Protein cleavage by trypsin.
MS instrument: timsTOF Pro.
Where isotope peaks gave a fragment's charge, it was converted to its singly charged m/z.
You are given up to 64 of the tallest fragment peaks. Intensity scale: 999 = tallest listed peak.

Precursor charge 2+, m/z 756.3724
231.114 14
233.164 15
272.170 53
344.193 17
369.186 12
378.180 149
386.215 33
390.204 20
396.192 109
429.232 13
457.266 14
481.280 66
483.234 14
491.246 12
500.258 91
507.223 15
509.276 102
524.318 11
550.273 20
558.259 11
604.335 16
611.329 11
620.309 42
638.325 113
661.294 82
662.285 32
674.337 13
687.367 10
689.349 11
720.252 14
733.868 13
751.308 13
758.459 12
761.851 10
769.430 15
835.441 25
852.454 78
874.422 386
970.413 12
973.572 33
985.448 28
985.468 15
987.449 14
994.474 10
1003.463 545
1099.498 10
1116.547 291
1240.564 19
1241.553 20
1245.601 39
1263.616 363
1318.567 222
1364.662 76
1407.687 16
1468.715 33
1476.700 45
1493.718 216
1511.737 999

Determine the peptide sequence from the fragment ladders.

Given a precursor m/z of 756.3724 and a charge of 2+, the neutral mass equals 1510.730 Da.

y series (read from the C-terminus; start 19.018, water plus a proton):
y2 272.170: +253.152 = possibly P + R (order not shown)
y3 386.215: +114.045 = N
y4 500.258: +114.043 = N
y? 874.422: +374.164 = a gap of unknown composition
y? 1003.463: +129.041 = E
y? 1116.547: +113.084 = L/I
y? 1263.616: +147.069 = F
y? 1364.662: +101.046 = T
What remains between the final y ion and the whole peptide (MH+)? 147.08 = F

Beginning at a proton (1.007), read the b ions from the N-terminus:
b? 396.192: +395.185 = a gap of unknown composition
b? 509.276: +113.084 = L/I
b? 638.325: +129.049 = E
b? 852.454: +214.129 = possibly L/I + T (order not shown)
b? 1240.564: +388.110 = a gap of unknown composition
Remaining mass between the last b ion and MH+ - H2O: 253.16 = possibly P + R (order not shown)

Given the precursor mass, the b ion at 852.454 and the y ion at 500.258 break bonds that are 160.03 apart: C(+57.02)

Partial sequence: FTFLE[214.129 Da]C[Carbamidomethyl]NN[253.152 Da]. I and L are not distinguished.

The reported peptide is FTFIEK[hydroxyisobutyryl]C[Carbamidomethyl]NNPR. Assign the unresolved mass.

K[hydroxyisobutyryl] accounts for the 214.129 gap (calc. 214.132).
PR accounts for the 253.152 gap (calc. 253.154).
The whole peptide comes to 1510.724 Da, against 1510.730 measured.

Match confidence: 90%
What each peak is: {"231.11": "b2-18", "272.17": "y2", "369.19": "y3-17", "378.18": "b3-18", "386.22": "y3", "390.20": "internal-FIE", "396.19": "b3", "457.27": "internal-IEK[hydroxyisobutyryl]", "481.28": "a4", "483.23": "y4-17", "500.26": "y4", "509.28": "b4", "604.34": "internal-FIEK[hydroxyisobutyryl]", "620.31": "b5-18", "638.33": "b5", "852.45": "b6", "874.42": "y6", "985.45": "y7-18", "994.47": "b7-18", "1003.46": "y7", "1116.55": "y8", "1240.56": "b9", "1245.60": "y9-18", "1263.62": "y9", "1364.66": "y10", "1511.74": "p"}